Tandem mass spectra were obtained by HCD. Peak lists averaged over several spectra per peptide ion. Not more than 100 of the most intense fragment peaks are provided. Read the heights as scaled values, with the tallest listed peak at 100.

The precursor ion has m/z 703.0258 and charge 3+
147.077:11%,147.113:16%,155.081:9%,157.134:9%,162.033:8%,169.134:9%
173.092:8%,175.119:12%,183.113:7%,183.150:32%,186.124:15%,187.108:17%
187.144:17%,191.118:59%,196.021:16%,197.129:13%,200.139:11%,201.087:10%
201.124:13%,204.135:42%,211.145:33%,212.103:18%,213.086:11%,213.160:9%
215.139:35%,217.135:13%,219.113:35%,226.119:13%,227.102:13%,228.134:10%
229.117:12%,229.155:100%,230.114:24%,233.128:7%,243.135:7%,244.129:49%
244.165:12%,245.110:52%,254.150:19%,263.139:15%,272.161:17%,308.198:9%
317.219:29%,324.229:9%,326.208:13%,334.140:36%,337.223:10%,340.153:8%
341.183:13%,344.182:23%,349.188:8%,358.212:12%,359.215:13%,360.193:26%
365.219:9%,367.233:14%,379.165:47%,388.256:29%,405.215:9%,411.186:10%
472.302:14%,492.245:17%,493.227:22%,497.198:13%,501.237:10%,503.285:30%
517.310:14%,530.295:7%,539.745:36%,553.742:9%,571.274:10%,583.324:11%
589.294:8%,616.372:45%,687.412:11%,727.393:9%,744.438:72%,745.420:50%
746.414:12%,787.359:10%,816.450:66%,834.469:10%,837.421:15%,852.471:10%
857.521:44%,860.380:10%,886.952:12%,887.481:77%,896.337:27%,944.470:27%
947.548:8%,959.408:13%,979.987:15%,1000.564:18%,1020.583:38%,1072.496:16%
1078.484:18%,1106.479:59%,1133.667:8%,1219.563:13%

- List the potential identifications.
  FADVAC[+162.0528]AGPLLAAELDALGK
Certainty: very strong, 99%
Not ruled out: none

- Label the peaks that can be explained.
  147.113 → y1
204.135 → y2
317.219 → y3
388.256 → y4
503.285 → y5
616.372 → y6
816.450 → y8
887.481 → y9
1000.564 → y10
219.113 → b2
334.140 → b3
186.124 → y2-H2O
187.108 → y2-NH3
727.393 → y7-H2O
191.118 → a2
226.119 → int AGP
324.229 → int PLL

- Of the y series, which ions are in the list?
  y1, y2, y3, y4, y5, y6, y8, y9 and y10.

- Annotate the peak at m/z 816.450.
  The peak at m/z 816.450 is y8: the last 8 residues (AELDALGK), charge 1+.

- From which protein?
  Phosphoglycerate kinase (pgk, P0A799), residues 157 to 176.